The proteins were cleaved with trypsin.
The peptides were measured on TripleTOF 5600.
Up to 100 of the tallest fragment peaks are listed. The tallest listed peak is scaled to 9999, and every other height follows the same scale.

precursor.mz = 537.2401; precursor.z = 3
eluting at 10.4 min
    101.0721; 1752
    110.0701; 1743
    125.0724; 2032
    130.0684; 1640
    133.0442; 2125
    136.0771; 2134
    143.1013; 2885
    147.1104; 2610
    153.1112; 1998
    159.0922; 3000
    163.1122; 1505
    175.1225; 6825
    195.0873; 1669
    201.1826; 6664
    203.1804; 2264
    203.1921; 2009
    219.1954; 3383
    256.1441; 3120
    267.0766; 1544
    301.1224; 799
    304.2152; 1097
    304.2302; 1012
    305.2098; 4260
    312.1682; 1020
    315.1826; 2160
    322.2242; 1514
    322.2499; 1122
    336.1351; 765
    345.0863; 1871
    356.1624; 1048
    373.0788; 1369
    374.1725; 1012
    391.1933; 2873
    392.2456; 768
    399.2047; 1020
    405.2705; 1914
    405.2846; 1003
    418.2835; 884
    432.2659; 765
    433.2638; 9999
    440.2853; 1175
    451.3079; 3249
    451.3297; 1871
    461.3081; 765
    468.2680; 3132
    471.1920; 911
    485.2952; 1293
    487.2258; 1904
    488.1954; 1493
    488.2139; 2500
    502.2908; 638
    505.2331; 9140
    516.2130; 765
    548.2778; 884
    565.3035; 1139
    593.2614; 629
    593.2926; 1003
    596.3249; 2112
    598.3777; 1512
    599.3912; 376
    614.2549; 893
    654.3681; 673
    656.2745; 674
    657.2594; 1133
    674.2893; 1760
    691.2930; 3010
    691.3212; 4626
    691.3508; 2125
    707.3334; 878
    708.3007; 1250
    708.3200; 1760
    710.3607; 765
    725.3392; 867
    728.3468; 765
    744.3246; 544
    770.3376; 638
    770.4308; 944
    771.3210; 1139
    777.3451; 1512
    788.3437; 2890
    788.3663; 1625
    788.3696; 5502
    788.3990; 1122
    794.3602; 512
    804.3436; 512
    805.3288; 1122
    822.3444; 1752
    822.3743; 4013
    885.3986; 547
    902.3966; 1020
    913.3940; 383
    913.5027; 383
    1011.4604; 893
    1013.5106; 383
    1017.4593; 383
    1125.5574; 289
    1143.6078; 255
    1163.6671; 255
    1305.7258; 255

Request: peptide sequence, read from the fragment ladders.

Precursor m/z 537.2401, charge 3+, neutral mass 1608.698 Da.

y ladder (C-terminus first), start = water + proton (19.018):
y 391.1933: +372.1755 = possibly W + W
y 505.2331: +114.0398 = N
y 691.3212: +186.0881 = W
y 788.3696: +97.0484 = P
y 902.3966: +114.0270 = N
End of the y ladder to MH+: 707.31 = an unresolved gap

b series, N-terminal residue first, counted from a proton (1.007):
b1 433.2638: +432.2565 = Q with the terminal +304.21
b2 593.2926: +160.0288 = C(+57.02)
b3 708.3200: +115.0274 = D
b4 822.3743: +114.0543 = N

Sequence with mass gaps: (+304.21)-QC(+57.02)DNPWN(372.1755 Da).

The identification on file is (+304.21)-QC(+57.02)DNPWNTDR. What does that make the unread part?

372.1755 = TDR (calculated 372.176)
Whole peptide: calculated 1608.726 Da, measured 1608.698.

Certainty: 99%
Marked peaks: 159.0922 = immonium W, 305.2098 = cleaved tag, 374.1725 = y3-NH3, 391.1933 = y3, 405.2705 = a1, 433.2638 = b1, 487.2258 = y4-H2O, 488.2139 = y4-NH3, 505.2331 = y4, 565.3035 = a2, 593.2926 = b2, 614.2549 = int PWNTD, 674.2893 = y5-NH3, 691.2930 = b3-NH3, 691.3212 = y5, 708.3200 = b3, 770.3376 = y6-H2O, 788.3696 = y6, 804.3436 = b4-H2O, 805.3288 = b4-NH3, 822.3743 = b4, 885.3986 = y7-NH3, 902.3966 = y7